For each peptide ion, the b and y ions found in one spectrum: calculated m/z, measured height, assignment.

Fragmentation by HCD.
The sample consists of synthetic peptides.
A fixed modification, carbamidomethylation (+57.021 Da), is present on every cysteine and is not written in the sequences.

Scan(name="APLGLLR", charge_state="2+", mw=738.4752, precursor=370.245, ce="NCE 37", mass_to_charge=[169.0972, 175.1190, 282.1812, 286.2000, 288.2030, 334.7263, 339.2027, 401.2871, 458.3085, 571.3926, 668.4454], relInt=[18, 37, 1, 1, 6, 4, 1, 5, 100, 96, 8], assignment=["b2+", "y1+", "b3+", "y5++", "y2+", "y6++", "b4+", "y3+", "y4+", "y5+", "y6+"])

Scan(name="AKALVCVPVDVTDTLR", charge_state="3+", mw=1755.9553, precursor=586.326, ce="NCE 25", mass_to_charge=[200.1394, 288.2030, 303.1663, 322.1834, 352.7005, 371.7177, 384.2605, 389.2507, 410.2140, 420.2440, 469.7782, 483.3289, 504.2776, 508.2746, 527.2917, 557.8088, 576.8259, 605.3253, 627.3497, 643.3596, 704.3937, 742.4280, 819.4207, 918.4891, 938.5492, 1015.5419, 1053.5762, 1152.6445], relInt=[2, 1, 2, 13, 2, 10, 4, 9, 2, 16, 2, 15, 21, 100, 12, 9, 5, 60, 2, 32, 21, 76, 83, 18, 7, 74, 19, 4], assignment=["b2+", "y2+", "y5++", "b6++", "y6++", "b7++", "b4+", "y3+", "y7++", "b8++", "b9++", "b5+", "y4+", "y9++", "b10++", "y10++", "b11++", "y5+", "b12++", "b6+", "y6+", "b7+", "y7+", "y8+", "b9+", "y9+", "b10+", "b11+"])

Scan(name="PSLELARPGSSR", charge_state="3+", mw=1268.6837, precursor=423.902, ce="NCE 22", mass_to_charge=[175.1190, 185.0921, 252.1323, 298.1761, 330.1828, 365.7014, 384.2242, 422.2434, 427.2187, 486.7647, 503.2572, 540.3028, 543.3067, 548.2933, 586.8228], relInt=[1, 12, 1, 2, 1, 6, 5, 14, 3, 22, 4, 1, 54, 1, 100], assignment=["y1+", "b2+", "y5++", "b3+", "y6++", "y7++", "b7++", "y8++", "b4+", "y9++", "y5+", "b5+", "y10++", "b11++", "y11++"])

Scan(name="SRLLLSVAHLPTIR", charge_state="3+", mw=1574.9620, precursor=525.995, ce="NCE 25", mass_to_charge=[175.1190, 243.6554, 300.1974, 368.7269, 385.2502, 404.2454, 420.7687, 453.7796, 486.3035, 489.2982, 545.8402, 599.3875, 666.9218, 670.4246, 736.4464, 769.4930, 807.4835, 840.5302, 977.5891], relInt=[5, 1, 2, 25, 2, 13, 2, 1, 100, 91, 64, 32, 5, 8, 18, 14, 6, 36, 2], assignment=["y1+", "y4++", "y5++", "y6++", "b7++", "y7++", "b8++", "y8++", "y4+", "b9++", "b10++", "y5+", "y12++", "b6+", "y6+", "b7+", "y7+", "b8+", "b9+"])